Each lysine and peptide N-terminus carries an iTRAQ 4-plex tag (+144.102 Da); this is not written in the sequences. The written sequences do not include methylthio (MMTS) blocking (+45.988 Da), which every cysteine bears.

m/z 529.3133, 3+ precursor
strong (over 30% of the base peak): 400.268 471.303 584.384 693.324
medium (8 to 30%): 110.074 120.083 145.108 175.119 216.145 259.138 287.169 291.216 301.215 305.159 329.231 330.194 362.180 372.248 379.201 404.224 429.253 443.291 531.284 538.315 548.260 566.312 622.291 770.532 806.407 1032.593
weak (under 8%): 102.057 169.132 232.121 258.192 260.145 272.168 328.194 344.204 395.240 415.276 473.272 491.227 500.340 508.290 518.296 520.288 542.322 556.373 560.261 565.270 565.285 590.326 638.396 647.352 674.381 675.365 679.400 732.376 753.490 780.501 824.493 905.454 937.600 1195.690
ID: AIAAIPVIAGGEGFR, 99%
Modified residues: only the fixed ones; Chemical formula: C70[13C]3H120N19[15N]O19; Theoretical neutral mass: 1584.9110 Da; Source protein: Nucleotidyl transferase AbiEii/AbiGii toxin family protein (DN052_08140, A0A2W1KHJ7); Residues: 248-262; Protein's organism: Acidithiobacillus ferrooxidans; Residues whose order the peaks leave open: P6-V7, G11-E12, G13-F14
Annotation: 120.083 -> imm F | 145.108 -> whole tag | 175.119 -> y1 | 216.145 -> b1 | 305.159 -> y2-NH3 | 329.231 -> b2 | 362.180 -> y3-NH3 | 379.201 -> y3 | 400.268 -> b3 | 471.303 -> b4 | 491.227 -> y4-NH3 | 565.270 -> y5 | 584.384 -> b5 | 622.291 -> y6 | 693.324 -> y7 | 780.501 -> b7 | 806.407 -> y8

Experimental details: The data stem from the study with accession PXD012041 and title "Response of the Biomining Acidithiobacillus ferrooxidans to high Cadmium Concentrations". Taxon: Acidithiobacillus ferrooxidans ATCC 53993. Experimental condition: strain: ATCC 53993; material: cells; itraq mix: control (114), adapted to 100 mM CdSO4 (115), 60 min shock in 75 mM CdSO4 (116). Proteins were proteolysed with trypsin. MS/MS acquired on TripleTOF 5600.